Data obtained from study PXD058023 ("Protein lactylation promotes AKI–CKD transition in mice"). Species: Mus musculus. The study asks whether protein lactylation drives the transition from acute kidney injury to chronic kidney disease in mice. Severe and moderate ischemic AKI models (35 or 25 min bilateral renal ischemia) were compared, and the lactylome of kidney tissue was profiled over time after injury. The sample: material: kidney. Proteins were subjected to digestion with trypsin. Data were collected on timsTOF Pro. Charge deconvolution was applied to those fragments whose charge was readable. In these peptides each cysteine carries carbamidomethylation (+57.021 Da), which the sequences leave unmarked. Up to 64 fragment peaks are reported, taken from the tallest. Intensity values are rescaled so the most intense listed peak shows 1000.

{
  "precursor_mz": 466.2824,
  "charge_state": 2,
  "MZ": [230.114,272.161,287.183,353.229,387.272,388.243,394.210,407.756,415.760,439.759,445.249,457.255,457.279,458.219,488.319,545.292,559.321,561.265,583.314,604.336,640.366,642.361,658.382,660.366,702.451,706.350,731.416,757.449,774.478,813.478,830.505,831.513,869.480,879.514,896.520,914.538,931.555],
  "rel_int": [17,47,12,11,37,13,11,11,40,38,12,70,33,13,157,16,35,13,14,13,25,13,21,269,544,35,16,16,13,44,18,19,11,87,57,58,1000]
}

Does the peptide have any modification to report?
Yes, this peptide carries hydroxyisobutyrylation on K3.

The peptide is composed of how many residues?
7 amino acid residues.

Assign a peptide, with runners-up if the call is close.
TQK[hydroxyisobutyryl]TIVR
Match probability: 90%
Runners-up: none

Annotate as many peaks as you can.
y3 387.272, y4 488.319, y5 702.451, y6 830.505, y6(2+) 415.760, b2 230.114, b4 545.292, b5 658.382, b6 757.449, y6-17 813.478, b5-18 640.366, p-18(2+) 457.279, p 931.555, y6 isotope 831.513

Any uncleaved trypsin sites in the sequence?
The peptide contains none.

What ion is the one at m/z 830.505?
The m/z 830.505 peak is y6, meaning the last 6 residues (QKTIVR), charge 1+.

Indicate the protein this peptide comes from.
Cordon-bleu protein-like 1 (Cobll1, Q3UMF0), residues 200 to 206.